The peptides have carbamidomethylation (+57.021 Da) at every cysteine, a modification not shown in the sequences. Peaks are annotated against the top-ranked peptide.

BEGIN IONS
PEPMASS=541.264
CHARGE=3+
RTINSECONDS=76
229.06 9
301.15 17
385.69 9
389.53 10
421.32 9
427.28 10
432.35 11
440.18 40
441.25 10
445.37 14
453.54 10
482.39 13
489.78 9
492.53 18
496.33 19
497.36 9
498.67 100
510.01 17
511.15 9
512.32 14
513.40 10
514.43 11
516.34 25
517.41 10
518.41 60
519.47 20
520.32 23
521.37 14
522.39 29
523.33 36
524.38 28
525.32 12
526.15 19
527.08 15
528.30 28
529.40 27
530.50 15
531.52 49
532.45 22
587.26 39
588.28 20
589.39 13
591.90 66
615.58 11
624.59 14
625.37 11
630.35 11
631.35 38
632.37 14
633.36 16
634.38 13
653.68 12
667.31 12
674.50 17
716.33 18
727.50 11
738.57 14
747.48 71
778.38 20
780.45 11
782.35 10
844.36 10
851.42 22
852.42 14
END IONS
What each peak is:
516.34  y5
631.35  y6 +N(+0.98)
778.38  y7 +F
518.41  y9++ +EQ
591.90  y10++ +F
747.48  y13++ +PDV
440.18  b5
587.26  b6 +F
716.33  b7 +E
844.36  b8 +Q
496.33  b9++ +F
674.50  b13++
427.28  y4-H2O
738.57  b14++ or y13-H2O++
441.25  b5 13C
517.41  y5 13C
588.28  b6 13C
632.37  y6 13C
Top hit: GAPDVFEQFN(+0.98)AAVQK (0.98)
Modified residues: deamidation on N10 | Monoisotopic mass: 1620.7784 Da | Intensity explained: 38% | Cleavages seen: 8 of 14 | Neutral mass: 1620.770 Da | Order taken from the database: G1-A2, P3-V5, A11-V13, Q14-K15

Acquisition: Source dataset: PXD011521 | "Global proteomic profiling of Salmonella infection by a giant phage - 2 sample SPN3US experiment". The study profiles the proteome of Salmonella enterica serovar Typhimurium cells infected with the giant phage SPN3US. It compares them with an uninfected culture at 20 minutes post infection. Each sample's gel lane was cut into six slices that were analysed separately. Enzymatic digestion was performed using trypsin. Acquired on LTQ Orbitrap Velos. The fragment scans are low resolution (about ±0.5 m/z).